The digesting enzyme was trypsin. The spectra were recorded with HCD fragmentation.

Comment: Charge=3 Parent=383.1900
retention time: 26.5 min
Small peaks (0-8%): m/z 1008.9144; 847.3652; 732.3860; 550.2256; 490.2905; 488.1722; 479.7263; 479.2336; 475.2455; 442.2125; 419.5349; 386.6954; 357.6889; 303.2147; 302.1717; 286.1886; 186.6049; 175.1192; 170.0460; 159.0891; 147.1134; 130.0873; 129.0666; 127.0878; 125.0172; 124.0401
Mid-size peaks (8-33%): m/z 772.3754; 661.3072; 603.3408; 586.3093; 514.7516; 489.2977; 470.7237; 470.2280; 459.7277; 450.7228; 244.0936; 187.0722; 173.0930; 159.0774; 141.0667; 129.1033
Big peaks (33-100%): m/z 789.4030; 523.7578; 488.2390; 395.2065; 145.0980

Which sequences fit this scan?
TAGEGENWRK
Conf.: 0.99
Alternative assignments: nothing close

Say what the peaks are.
147.1134: y1, 303.2147: y2, 489.2977: y3, 603.3408: y4, 302.1717: y4^2, 732.3860: y5, 789.4030: y6, 395.2065: y6^2, 459.7277: y7^2, 488.2390: y8^2, 523.7578: y9^2, 173.0930: b2, 129.1033: y1-18, 130.0873: y1-17, 286.1886: y2-17, 586.3093: y4-17, 357.6889: y5-18^2, 772.3754: y6-17, 386.6954: y6-17^2, 450.7228: y7-18^2, 479.2336: y8-18^2, 479.7263: y8-17^2, 514.7516: y9-18^2, 145.0980: a2, 129.0666: int(AG), 159.0774: int(GE-28), 187.0722: int(GE), 244.0936: int(EN)

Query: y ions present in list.
y1, y2, y3, y4, y5, y6, y7, y8 and y9.

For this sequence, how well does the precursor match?
Since the calculated m/z is 383.1879, the error works out to +5.6 ppm.

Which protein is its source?
Uncharacterized protein C3orf62 (C3orf62, Q6ZUJ4), residues 136 to 145.